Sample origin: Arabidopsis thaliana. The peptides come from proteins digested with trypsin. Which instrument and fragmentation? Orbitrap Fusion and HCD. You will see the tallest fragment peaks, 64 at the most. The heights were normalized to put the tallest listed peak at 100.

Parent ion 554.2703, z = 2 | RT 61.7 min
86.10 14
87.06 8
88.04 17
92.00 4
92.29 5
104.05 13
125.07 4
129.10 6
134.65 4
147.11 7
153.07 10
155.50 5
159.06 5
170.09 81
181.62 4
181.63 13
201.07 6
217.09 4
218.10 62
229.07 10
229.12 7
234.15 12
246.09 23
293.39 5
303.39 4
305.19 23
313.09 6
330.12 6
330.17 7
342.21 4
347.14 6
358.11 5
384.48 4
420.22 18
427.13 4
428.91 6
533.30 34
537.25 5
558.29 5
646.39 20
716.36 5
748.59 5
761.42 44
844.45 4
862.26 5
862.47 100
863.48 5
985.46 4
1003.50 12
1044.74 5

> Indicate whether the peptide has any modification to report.
Modifications to report: none.

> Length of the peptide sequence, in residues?
10 amino acid residues.

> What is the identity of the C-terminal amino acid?
That is lysine (K).

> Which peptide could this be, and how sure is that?
#1 NMTDILDASK, very strong, 99%

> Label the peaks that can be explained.
86.10 Imm-L/I, 87.06 a1, 88.04 Imm-D, 104.05 Imm-M, 129.10 y1-H2O, 147.11 y1, 217.09 int(TD), 218.10 a2, 229.07 b2-NH3, 229.12 int(DI), 234.15 y2, 246.09 b2, 305.19 y3, 330.12 b3-NH3, 342.21 int(DIL), 347.14 b3, 420.22 y4, 533.30 y5, 646.39 y6, 761.42 y7, 844.45 y8-H2O, 862.47 y8

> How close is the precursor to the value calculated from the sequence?
The calculated m/z comes out at 554.2712, for an error of -1.6 ppm.

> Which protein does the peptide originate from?
Vacuolar-sorting protein BRO1 (BRO1, F4HXZ1), residues 353 to 362.